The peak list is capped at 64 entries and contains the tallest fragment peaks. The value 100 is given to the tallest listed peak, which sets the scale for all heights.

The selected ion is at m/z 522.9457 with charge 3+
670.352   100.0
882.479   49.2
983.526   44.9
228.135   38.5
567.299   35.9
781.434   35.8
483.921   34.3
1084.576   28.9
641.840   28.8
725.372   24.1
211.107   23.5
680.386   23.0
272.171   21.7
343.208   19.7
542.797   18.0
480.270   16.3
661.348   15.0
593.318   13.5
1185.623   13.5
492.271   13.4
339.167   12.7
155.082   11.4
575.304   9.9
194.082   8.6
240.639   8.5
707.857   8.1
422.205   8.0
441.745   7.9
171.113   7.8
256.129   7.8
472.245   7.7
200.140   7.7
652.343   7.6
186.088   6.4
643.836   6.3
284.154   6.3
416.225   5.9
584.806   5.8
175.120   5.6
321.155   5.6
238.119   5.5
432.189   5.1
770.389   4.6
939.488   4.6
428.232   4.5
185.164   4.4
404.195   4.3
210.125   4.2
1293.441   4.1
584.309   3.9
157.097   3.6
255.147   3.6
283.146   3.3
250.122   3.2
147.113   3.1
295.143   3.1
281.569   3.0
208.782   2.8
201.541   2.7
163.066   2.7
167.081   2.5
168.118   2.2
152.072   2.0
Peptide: VQGPTTTTTISHAPR
Estimated probability: 99%
Modified residues: none | Elemental formula: C66H111N21O23 | Monoisotopic mass: 1565.8162 Da | Precursor error: -0.6 ppm | Intensity explained: 78% | Backbone bonds with an ion: 13 of 14 | Measured neutral mass: 1565.815 Da | Order not shown by the fragments: V1-Q2
Interpreted peaks: 175.120 y1; 272.171 y2; 343.208 y3; 480.270 y4; 240.639 y4^2; 567.299 y5; 284.154 y5^2; 680.386 y6; 781.434 y7; 882.479 y8; 441.745 y8^2; 983.526 y9; 492.271 y9^2; 1084.576 y10; 542.797 y10^2; 1185.623 y11; 593.318 y11^2; 641.840 y12^2; 428.232 y12^3; 670.352 y13^2; 228.135 b2; 584.309 b6; 255.147 y2-NH3; 584.806 y11-NH3^2; 661.348 y13-H2O^2; 725.372 y14-H2O^2; 210.125 b2-H2O; 211.107 b2-NH3; 200.140 a2; 155.082 internal-GP; 186.088 internal-QG; 238.119 internal-GPT-H2O; 256.129 internal-GPT

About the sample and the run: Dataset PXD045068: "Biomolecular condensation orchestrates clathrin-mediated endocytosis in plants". This sample is of Arabidopsis thaliana origin. Sample details: strain: PSB-D; material: cell suspension culture. The proteins were cleaved with trypsin. The instrument was Q Exactive.